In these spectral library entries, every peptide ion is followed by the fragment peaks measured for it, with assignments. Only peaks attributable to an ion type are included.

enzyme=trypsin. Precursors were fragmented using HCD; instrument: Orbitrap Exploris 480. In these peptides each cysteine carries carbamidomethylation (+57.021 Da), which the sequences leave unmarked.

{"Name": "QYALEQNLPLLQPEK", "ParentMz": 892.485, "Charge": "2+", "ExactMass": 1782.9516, "mzs": [147.112, 211.144, 227.102, 264.134, 292.129, 345.156, 346.139, 363.166, 373.208, 438.271, 452.287, 459.223, 483.255, 484.240, 501.265, 588.267, 614.351, 824.487, 830.372, 847.396, 883.478, 937.579, 942.470, 943.453, 960.476, 1051.614, 1162.647, 1179.672, 1308.715, 1393.746, 1421.801, 1492.839], "intensities": [15, 9, 10, 32, 30, 9, 14, 44, 100, 9, 16, 15, 11, 20, 17, 11, 12, 96, 14, 9, 55, 20, 11, 30, 11, 30, 14, 31, 42, 10, 24, 26], "label": ["y1+", "internal LP", "internal PE", "a2+", "b2+", "b3-H2O+", "b3-NH3+", "b3+", "y3+", "internal NLPL", "internal PLLQ", "b4-NH3+", "y4-H2O+", "y4-NH3+", "y4+", "b5-NH3+", "y5+", "y7+", "b7-NH3+", "b7+", "parent-H2O++", "y8+", "b8-H2O+", "b8-NH3+", "b8+", "y9+", "y10-NH3+", "y10+", "y11+", "b12-H2O+", "y12+", "y13+"]}
Confidence: confident